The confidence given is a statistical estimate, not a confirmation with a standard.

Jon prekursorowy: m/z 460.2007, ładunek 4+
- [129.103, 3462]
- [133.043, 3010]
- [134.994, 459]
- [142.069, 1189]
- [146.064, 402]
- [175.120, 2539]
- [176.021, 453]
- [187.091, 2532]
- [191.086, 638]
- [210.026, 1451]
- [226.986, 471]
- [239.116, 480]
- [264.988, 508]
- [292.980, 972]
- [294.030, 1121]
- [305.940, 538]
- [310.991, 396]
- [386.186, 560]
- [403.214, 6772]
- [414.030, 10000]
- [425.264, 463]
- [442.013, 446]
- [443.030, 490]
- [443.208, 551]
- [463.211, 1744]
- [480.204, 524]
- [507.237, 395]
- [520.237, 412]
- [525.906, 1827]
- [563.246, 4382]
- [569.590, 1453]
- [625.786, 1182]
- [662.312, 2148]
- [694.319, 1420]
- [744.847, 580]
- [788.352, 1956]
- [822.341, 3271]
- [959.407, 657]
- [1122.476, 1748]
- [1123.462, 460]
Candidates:
- MMSTHKYHC(+57.02)VC(+57.02)PMR (99%)
Elemental formula: C75H120N24O20S5 | Explained intensity: 57%
Peak annotations: 133.043 C(cam) immonium, 175.120 y1, 239.116 int(TH), 386.186 y3-NH3, 403.214 y3, 463.211 y10^3+, 480.204 y7^2+, 525.906 y12^3+, 563.246 y4, 569.590 y13^3+, 625.786 y9^2+, 662.312 y5, 694.319 y10^2+, 744.847 y11^2+, 788.352 y12^2+, 822.341 y6, 959.407 y7, 1122.476 y8, 1123.462 y8 M+1

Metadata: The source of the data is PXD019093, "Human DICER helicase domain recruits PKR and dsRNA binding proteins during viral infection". This one is from Homo sapiens. The sample: material: cell lysate; treatment: Semliki forest virus infection; extract: anti-HA immunoprecipitation. The mass spectrometer was Q Exactive.